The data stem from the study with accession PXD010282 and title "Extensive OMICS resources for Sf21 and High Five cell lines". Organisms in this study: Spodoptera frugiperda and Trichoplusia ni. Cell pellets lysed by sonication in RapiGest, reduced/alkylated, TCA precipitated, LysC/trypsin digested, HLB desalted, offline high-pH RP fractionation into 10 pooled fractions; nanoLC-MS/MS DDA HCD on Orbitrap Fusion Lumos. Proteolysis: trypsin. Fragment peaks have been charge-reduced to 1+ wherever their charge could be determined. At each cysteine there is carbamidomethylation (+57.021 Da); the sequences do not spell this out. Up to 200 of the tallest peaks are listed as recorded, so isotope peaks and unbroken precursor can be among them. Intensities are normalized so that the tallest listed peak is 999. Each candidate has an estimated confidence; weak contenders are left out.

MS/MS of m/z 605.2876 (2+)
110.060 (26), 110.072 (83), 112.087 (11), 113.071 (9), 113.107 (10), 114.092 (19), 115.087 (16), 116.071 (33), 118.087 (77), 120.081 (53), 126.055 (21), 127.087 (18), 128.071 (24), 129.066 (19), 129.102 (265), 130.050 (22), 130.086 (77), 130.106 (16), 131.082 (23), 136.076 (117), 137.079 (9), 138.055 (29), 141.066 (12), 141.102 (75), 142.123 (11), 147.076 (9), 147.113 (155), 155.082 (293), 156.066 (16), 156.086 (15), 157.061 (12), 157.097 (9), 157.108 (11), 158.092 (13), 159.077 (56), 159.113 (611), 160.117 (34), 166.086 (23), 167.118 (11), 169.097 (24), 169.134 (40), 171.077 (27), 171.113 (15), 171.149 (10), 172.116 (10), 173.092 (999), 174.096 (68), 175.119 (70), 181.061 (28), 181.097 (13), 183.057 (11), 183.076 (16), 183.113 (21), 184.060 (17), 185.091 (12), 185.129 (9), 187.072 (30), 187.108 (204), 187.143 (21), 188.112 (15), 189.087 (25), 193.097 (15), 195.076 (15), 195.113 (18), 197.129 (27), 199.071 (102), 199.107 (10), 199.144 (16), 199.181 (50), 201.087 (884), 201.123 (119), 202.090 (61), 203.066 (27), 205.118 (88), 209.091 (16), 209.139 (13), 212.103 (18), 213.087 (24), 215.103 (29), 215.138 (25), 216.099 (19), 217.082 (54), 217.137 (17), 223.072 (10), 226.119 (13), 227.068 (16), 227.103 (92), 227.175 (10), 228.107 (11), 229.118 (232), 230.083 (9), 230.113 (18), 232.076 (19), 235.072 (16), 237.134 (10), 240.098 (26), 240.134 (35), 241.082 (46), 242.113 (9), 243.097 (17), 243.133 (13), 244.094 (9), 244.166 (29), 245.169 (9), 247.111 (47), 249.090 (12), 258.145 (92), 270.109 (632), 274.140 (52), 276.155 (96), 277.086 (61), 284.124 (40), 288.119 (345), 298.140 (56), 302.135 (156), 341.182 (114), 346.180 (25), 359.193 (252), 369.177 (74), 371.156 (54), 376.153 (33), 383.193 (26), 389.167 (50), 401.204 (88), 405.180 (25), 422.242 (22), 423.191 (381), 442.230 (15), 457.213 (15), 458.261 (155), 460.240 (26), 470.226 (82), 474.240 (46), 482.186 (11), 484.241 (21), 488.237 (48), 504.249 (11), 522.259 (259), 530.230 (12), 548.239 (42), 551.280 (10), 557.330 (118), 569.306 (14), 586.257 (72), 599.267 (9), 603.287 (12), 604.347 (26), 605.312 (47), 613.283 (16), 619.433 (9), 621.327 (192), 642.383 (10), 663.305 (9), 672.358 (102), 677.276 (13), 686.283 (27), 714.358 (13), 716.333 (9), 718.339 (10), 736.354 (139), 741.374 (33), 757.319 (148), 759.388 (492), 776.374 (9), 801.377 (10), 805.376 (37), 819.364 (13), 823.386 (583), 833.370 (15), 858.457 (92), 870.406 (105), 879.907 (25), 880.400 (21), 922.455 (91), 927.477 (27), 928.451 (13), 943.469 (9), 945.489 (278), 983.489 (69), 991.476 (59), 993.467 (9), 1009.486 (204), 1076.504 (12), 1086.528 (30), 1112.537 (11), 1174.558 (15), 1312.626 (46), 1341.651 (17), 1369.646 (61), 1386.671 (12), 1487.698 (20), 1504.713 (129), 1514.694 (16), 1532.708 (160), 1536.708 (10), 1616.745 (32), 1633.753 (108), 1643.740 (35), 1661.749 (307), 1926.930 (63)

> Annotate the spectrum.
129.102 y1-H2O, 130.086 y1-NH3, 130.106 y1-H2O 13C, 147.113 y1, 159.113 int SV-CO, 160.117 int SV-CO 13C, 169.097 int SV-H2O, 171.149 int VV-CO, 173.092 a2, 174.096 a2 13C, 183.076 b2-H2O, 187.108 int SV, 188.112 int SV 13C, 189.087 int ES-CO, 199.071 int ES-H2O, 199.144 int VV, 201.087 b2, 202.090 b2 13C, 203.066 int SD, 215.103 int DV, 217.082 int ES, 247.111 int VM(+15.99), 249.090 int M(+15.99)E-CO, 258.145 y2-H2O, 270.109 b3-H2O, 274.140 int SVS, 276.155 y2, 277.086 int M(+15.99)E, 284.124 int VSD-H2O, 288.119 b3, 302.135 int VSD, 346.180 int VVM(+15.99), 359.193 y3-CH4SO, 369.177 b4-H2O, 376.153 int VM(+15.99)E, 389.167 int SVSD, 401.204 int VSDV, 405.180 y3-H2O, 423.191 y3, 458.261 y4-CH4SO, 504.249 y4-H2O, 522.259 y4, 557.330 y5-CH4SO, 621.327 y5, 672.358 y6-CH4SO, 718.339 y6-H2O, 736.354 y6, 759.388 y7-CH4SO, 805.376 y7-H2O, 823.386 y7, 858.457 y8-CH4SO, 922.455 y8, 945.489 y9-CH4SO, 991.476 y9-H2O, 1009.486 y9

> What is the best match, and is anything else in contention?
- AESVSDVVM(+15.99)EK | 99%

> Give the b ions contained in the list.
b2 and b3.

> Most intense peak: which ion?
m/z 173.092 = a2; the first 2 residues (AE), charge 1+, minus CO.